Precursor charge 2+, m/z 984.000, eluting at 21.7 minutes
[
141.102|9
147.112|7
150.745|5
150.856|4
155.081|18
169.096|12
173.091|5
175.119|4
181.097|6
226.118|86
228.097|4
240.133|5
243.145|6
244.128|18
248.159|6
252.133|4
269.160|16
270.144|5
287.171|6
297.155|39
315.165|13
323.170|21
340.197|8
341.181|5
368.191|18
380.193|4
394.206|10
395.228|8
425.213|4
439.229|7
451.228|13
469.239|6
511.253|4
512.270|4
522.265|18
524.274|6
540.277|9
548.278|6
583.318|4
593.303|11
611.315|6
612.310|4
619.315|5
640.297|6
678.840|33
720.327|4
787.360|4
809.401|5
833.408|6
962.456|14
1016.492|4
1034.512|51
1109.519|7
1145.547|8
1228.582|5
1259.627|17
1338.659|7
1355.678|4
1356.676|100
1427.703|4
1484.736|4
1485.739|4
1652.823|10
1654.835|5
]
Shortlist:
* ATAAPAGAPPQPQD(+57.02)LEFTK | 70%
* none of these | 30%
Observed mass: 1965.985 Da
Ions assigned: 147.112: y1 +K; 248.159: y2 +T; 395.228: y3 +F; 524.274: y4 +E; 809.401: y6 +D(+57.02)L; 1034.512: y8 +PQ; 1259.627: y10 +PQ; 1356.676: y11 +P; 678.840: y11(2+); 1427.703: y12 +A; 1484.736: y13 +G; 1652.823: y15 +PA; 173.091: b2 +AT; 244.128: b3 +A; 315.165: b4 +A; 540.277: b7 +PAG; 611.315: b8 +A; 1145.547: y9-NH3; 1338.659: y11-H2O; 155.081: b2-H2O; 226.118: b3-H2O; 297.155: b4-H2O; 394.206: b5-H2O; 522.265: b7-H2O; 593.303: b8-H2O; 287.171: a4; 583.318: a8; 141.102: int AP-CO; 169.096: int AP; 240.133: int AAP; 323.170: int PPQ; 341.181: int TAAP; 451.228: int PQPQ; 511.253: int PQD(+57.02)L; 548.278: int PPQPQ; 640.297: int PQD(+57.02)LE; 720.327: int PPQPQD(+57.02); 787.360: int PQD(+57.02)LEF; 1485.739: y13 isotope

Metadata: Sample: Homo sapiens. Cleavage enzyme: trypsin. Setup: Q Exactive, HCD.